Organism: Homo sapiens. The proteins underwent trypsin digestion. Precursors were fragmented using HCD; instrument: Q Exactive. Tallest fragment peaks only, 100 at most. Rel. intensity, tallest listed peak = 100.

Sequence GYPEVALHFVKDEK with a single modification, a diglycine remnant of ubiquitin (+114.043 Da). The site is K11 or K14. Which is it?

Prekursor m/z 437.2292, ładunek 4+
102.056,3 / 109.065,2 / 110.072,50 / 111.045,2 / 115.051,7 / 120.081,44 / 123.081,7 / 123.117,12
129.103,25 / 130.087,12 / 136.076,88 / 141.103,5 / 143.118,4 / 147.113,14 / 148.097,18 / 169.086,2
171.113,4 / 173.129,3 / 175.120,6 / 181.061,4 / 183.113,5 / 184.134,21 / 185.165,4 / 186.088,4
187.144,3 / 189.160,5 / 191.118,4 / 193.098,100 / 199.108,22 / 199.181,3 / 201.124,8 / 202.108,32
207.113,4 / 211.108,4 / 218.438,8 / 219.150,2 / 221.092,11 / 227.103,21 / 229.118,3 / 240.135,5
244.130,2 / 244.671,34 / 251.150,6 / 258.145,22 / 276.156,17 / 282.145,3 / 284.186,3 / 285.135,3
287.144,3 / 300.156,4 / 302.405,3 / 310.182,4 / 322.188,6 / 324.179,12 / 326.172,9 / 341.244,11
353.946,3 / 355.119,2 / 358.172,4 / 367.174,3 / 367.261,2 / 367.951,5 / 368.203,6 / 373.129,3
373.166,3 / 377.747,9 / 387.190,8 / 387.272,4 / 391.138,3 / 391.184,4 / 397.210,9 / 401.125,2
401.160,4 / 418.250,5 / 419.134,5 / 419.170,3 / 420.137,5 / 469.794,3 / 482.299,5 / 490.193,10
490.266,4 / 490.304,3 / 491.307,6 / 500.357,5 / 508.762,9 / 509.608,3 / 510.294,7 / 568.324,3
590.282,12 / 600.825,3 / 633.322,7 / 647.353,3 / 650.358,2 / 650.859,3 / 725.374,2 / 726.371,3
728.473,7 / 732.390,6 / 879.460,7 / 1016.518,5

The modification is placed on K11, which gives GYPEVALHFVK[GG]DEK. Placement on K11 fits y1 at 147.113, y2 at 276.156 and y3 at 391.184; placement on K14 does not.

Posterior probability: 99%
Marked peaks: a2 at 193.098, immonium Y at 136.076, immonium H at 110.072, immonium F at 120.081, y1-18 at 129.103, y2-18 at 258.145, int. PE-28 at 199.108, int. PE at 227.103, y2 at 276.156, y1 at 147.113, y1-17 at 130.087, b2 at 221.092, int. PEV at 326.172, int. PEVA at 397.210, y7^2+ at 508.762, int. EV-28 at 201.124, y6 at 879.460, int. PEVAL at 510.294, y4 at 633.322, y5 at 732.390, int. LH at 251.150, int. ALH at 322.188, y7 at 1016.518, y3 at 391.184, int. EVA at 300.156, int. VA-28 at 143.118, int. EV-18 at 211.108, int. K[GG]D at 358.172, int. VA at 171.113, int. EV at 229.118, y9^2+ at 600.825, int. PEVALH at 647.353, y10^2+ isotope at 650.859, immonium E at 102.056, int. EVA-18 at 282.145, int. HF at 285.135, y10^2+ at 650.358